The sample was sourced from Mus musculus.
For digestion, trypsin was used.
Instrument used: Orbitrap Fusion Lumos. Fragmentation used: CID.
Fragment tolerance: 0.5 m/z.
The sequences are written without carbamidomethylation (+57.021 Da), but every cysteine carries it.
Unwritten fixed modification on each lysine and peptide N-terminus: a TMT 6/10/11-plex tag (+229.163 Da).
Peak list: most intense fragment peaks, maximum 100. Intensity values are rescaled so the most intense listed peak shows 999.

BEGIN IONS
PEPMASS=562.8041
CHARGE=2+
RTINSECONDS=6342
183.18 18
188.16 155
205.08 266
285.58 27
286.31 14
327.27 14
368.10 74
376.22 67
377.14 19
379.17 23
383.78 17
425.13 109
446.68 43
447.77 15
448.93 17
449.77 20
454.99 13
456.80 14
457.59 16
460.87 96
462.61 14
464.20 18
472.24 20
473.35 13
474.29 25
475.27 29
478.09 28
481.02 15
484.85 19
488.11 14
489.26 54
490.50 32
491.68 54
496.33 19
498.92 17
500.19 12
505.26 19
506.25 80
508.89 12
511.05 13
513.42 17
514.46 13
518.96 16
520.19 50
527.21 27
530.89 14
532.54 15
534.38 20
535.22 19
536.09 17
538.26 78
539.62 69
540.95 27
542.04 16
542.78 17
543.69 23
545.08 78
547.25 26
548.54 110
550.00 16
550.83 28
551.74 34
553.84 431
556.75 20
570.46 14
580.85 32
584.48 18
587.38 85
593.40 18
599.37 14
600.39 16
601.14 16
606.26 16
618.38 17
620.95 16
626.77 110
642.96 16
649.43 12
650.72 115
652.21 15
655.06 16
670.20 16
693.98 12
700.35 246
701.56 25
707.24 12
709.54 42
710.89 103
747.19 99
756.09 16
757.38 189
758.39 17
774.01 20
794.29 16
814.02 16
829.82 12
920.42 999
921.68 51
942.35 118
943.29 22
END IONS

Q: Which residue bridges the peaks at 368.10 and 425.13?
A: Observed 57.03, residue mass 57.02, matched to glycine (G).

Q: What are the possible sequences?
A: PM(ox)ILGYW
Certainty: 99%

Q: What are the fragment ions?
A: 205.08 (y(1)), 368.10 (y(2)), 425.13 (y(3)), 538.26 (y(4)), 474.29 (b(2)), 587.38 (b(3)), 700.35 (b(4)), 757.38 (b(5)), 920.42 (b(6)), 520.19 (y(4)-H2O), 553.84 (precursor-H2O++), 758.39 (b(5) 13C)

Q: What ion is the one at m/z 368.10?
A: Ion y(2) is the peak at m/z 368.10: the last 2 residues (YW), charge 1+.

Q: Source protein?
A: Glutathione S-transferase Mu 1 (Gstm1, P10649), residues 2 to 8.

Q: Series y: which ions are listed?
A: y1, y2, y3 and y4.

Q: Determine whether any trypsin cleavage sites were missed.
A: None present.